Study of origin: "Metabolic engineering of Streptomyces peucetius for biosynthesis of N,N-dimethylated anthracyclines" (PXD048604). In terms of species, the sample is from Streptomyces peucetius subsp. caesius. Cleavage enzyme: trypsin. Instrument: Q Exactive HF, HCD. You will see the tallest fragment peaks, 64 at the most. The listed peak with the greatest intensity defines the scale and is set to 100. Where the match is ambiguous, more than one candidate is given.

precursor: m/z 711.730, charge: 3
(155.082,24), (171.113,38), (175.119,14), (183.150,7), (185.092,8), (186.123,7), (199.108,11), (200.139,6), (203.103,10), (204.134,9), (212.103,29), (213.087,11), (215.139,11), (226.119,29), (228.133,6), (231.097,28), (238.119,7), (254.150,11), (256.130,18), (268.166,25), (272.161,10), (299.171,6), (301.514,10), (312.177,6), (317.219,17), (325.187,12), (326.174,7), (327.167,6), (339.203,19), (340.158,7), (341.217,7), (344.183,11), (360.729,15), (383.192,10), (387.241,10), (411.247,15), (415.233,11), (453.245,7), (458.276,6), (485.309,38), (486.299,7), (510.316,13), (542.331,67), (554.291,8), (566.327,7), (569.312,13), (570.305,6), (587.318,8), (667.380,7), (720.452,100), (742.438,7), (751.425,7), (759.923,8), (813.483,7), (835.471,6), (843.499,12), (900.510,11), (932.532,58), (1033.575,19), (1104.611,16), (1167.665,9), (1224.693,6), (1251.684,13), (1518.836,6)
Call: AVTELTPGLFATPDPLVVHR
Certainty: secure, 99%
Modified residues: none
Theoretical neutral mass: 2132.1630 Da
Matched intensity: 46%
Bond coverage: 13 of 19
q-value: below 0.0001
Fragment matches: 171.113 [b2+] | 175.119 [y1+] | 238.119 [internal TPG-H2O] | 254.150 [b3-H2O+] | 256.130 [internal TPG] | 268.166 [internal PGL] | 272.161 [b3+] | 312.177 [y2+] | 326.174 [internal DPL] | 344.183 [internal TEL] | 360.729 [y6++] | 383.192 [b4-H2O+] | 411.247 [y3+] | 415.233 [internal PGLF] | 510.316 [y4+] | 587.318 [internal PGLFAT] | 720.452 [y6+] | 759.923 [y14++] | 835.471 [y7+] | 932.532 [y8+] | 1033.575 [y9+] | 1104.611 [y10+] | 1251.684 [y11+] | 1518.836 [y14+]